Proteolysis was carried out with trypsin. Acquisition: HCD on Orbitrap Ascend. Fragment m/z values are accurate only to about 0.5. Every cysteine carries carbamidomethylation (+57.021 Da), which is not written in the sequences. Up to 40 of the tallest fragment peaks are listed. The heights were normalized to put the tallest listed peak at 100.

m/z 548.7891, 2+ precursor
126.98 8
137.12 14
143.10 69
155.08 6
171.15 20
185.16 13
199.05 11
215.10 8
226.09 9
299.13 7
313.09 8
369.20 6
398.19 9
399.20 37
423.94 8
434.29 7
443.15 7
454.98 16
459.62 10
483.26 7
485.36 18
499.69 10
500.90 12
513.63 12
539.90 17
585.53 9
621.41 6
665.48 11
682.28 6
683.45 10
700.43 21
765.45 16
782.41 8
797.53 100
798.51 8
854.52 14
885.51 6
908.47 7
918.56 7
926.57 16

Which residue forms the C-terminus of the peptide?
Lysine, symbol K.

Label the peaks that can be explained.
155.08 y1, 226.09 y2, 398.19 y4, 485.36 y5, 700.43 y7, 797.53 y8, 399.20 y8++, 926.57 y9, 171.15 b2, 137.12 y1-H2O, 683.45 y7-NH3, 908.47 y9-H2O, 454.98 y9-H2O++, 782.41 b8-H2O, 854.52 b9-NH3, 143.10 a2, 369.20 a4, 539.90 parent-H2O++, 798.51 y8 isotope

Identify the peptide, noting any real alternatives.
GLEPSQSTAAK[Label:13C(6)15N(2)] [very strong, 99%]

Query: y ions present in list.
y1, y2, y4, y5, y7, y8 and y9.

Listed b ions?
b2.